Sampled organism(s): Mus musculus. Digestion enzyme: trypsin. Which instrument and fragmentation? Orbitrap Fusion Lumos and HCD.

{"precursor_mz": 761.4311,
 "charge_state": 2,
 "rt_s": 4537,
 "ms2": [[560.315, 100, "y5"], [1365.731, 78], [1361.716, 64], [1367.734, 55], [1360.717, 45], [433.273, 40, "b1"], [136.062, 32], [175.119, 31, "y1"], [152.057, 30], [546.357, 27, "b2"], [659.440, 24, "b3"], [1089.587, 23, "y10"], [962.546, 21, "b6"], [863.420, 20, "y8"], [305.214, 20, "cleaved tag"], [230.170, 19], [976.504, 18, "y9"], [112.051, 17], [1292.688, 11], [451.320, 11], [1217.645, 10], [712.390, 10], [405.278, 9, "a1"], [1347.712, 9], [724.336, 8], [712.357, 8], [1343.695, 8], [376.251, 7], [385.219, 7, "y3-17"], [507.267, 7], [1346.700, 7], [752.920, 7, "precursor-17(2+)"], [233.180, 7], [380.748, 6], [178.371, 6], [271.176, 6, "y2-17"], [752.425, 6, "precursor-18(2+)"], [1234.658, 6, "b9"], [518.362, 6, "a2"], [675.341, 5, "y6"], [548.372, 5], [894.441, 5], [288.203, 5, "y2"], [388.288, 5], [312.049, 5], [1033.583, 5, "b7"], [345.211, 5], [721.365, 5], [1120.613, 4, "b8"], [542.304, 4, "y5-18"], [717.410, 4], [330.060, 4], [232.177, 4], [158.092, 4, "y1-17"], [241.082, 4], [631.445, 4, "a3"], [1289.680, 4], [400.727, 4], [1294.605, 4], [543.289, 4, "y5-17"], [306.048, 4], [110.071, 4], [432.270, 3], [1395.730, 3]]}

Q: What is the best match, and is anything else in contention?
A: [+304.2071]-QLITSDASNIR
Confidence in the match: very strong

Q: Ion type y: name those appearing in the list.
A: y1, y2, y5, y6, y8, y9 and y10.

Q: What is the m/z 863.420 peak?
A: m/z 863.420 is y8: the last 8 residues (TSDASNIR), charge 1+.